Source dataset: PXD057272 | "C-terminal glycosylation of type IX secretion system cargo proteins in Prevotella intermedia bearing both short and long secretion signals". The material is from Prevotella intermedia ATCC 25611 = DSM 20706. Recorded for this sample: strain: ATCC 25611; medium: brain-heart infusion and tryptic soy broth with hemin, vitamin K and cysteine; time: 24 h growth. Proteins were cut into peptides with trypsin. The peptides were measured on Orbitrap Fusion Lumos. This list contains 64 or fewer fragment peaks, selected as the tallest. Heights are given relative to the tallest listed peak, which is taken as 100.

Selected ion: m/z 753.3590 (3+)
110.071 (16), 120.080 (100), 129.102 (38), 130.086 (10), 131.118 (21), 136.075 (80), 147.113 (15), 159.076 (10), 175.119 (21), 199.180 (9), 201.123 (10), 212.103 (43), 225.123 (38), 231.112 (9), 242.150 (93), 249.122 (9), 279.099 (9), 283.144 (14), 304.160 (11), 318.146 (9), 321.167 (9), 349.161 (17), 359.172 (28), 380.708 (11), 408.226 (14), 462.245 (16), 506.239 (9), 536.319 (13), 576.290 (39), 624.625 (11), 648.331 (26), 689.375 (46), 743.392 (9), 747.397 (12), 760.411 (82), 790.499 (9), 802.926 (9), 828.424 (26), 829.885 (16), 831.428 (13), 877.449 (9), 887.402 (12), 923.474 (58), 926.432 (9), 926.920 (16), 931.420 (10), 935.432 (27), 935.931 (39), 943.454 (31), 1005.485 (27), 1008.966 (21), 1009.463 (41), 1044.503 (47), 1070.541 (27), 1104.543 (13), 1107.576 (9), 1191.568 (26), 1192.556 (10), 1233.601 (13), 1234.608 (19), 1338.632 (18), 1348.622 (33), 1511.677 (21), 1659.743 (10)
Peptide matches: not identified